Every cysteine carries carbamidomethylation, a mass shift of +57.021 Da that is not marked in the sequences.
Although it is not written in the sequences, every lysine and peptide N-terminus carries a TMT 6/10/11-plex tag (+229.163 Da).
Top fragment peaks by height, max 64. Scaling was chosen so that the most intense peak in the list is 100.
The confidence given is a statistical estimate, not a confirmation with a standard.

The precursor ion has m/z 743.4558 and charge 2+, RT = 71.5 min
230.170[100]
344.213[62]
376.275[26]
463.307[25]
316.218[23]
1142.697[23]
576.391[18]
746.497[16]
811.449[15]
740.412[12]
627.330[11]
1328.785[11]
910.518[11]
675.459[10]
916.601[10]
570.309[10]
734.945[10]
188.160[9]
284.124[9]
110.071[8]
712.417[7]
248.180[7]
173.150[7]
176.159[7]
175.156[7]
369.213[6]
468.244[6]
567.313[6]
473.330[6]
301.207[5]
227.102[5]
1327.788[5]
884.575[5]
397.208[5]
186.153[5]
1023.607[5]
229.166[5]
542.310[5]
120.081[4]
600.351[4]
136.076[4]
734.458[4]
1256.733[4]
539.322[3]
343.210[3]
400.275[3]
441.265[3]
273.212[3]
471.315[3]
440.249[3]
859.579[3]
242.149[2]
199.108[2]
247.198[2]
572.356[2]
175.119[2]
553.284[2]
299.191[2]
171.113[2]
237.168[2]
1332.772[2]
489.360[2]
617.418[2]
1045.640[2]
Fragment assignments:
- 376.275: y1+
- 463.307: y2+
- 576.391: y3+
- 675.459: y4+
- 746.497: y5+
- 859.579: y6+
- 916.601: y7+
- 1045.640: y8+
- 1142.697: y9+
- 344.213: b1+
- 441.265: b2+
- 570.309: b3+
- 627.330: b4+
- 740.412: b5+
- 811.449: b6+
- 910.518: b7+
- 1023.607: b8+
- 553.284: b3-NH3+
- 316.218: a1+
- 542.310: a3+
- 712.417: a5+
- 734.945: p-NH3++
- 171.113: internal GI
- 199.108: internal PE-CO
- 227.102: internal PE
- 242.149: internal GIA
- 284.124: internal PEG
- 397.208: internal PEGI
- 468.244: internal PEGIA
- 567.313: internal PEGIAV
- 230.170: whole tag
Proposed peptides: {"NPEGIAVISK": "99%"}
Modified residues: only the fixed ones
Elemental formula: C61[13C]8H118N14[15N]2O19
Theoretical neutral mass: 1484.8968 Da
Precursor error: +0.2 ppm
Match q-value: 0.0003
Protein match: Complement C3 (LOC528040, E1B805)
Location: 176-185
Taxon: Bos taurus
Precursor neutral mass: 1484.897 Da
Residues whose order the peaks leave open: none

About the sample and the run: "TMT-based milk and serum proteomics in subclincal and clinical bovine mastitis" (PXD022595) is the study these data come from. Species of origin: Bos taurus. Naturally occurring bovine mastitis was studied by quantifying milk and serum proteome changes in healthy cows, cows with subclinical mastitis and cows with clinical mastitis. Samples from individual cows were TMT sixplex labelled together with a pooled internal standard and analysed by shotgun LC-MS/MS; these runs are the serum sets. Conditions of this sample: material: serum. Cleaved with trypsin. Spectrometer: Q Exactive.